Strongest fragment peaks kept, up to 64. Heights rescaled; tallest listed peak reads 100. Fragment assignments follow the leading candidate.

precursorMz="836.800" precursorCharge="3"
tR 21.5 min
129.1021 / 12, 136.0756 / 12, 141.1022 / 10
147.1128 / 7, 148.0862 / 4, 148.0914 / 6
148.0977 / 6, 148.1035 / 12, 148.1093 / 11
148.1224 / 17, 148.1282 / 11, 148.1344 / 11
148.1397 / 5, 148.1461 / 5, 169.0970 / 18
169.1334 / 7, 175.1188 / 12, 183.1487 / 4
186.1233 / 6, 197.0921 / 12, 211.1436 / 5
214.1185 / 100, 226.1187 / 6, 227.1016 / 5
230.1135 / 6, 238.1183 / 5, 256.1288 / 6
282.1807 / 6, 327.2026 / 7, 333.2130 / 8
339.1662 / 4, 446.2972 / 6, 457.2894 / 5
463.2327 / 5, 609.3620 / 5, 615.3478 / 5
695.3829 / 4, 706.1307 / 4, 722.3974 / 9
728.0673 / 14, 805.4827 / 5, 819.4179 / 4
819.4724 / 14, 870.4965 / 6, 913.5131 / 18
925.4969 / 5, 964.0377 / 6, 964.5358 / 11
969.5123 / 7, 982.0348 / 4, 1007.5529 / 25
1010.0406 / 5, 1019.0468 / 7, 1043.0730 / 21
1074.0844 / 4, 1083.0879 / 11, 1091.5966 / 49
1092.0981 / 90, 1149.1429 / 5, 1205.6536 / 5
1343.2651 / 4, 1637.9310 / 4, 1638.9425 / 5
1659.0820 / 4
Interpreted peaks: {"y1": 147.11, "y3": 333.21, "y4": 446.30, "y5": 609.36, "y7": 805.48, "y14": 1637.93, "y14^2": 819.47, "y16^2": 913.51, "y17^2": 964.04, "y18^2": 1007.55, "y19^2": 1043.07, "y20^2": 1091.60, "y20^3": 728.07, "b2": 214.12, "b3": 327.20, "y1-H2O": 129.10, "y20-NH3^2": 1083.09, "b2-NH3": 197.09, "a2": 186.12, "internal PA-CO": 141.10, "internal PA": 169.10, "internal LP-CO": 183.15, "internal LP": 211.14, "internal PQ": 226.12, "internal PE": 227.10, "internal PAS-H2O": 238.12, "internal PAS": 256.13, "internal LPA": 282.18, "imm Y": 136.08, "y17^2 M+1": 964.54, "y20^2 M+1": 1092.10, "y14 M+1": 1638.94}
Leading candidate: VNLPASTSTPQPRPEKPVYLSVK (99%)
Backbone bonds with an ion: 12 of 22; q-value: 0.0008; Protein: Biopolymer transport protein ExbD (exbD, P0ABV4); Position in protein: 47-69; Taxon: Escherichia coli

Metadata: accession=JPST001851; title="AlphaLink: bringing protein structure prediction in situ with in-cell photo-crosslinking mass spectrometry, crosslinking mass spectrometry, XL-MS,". The sample analysed here came from Escherichia coli. Sample conditions: run type: fraction series; strain: K12; material: cells; treatment: photo-leucine labelling and in-cell UV crosslinking; dose: 0.75 mM photo-leucine; time: 22 h growth; medium: M9 minimal medium with 0.2% glucose; extract: membrane fraction, crosslinked peptides enriched by SCX and SEC; fraction: SCX20_SEC6. Digestion protease: trypsin. These spectra were measured on Orbitrap Fusion Lumos.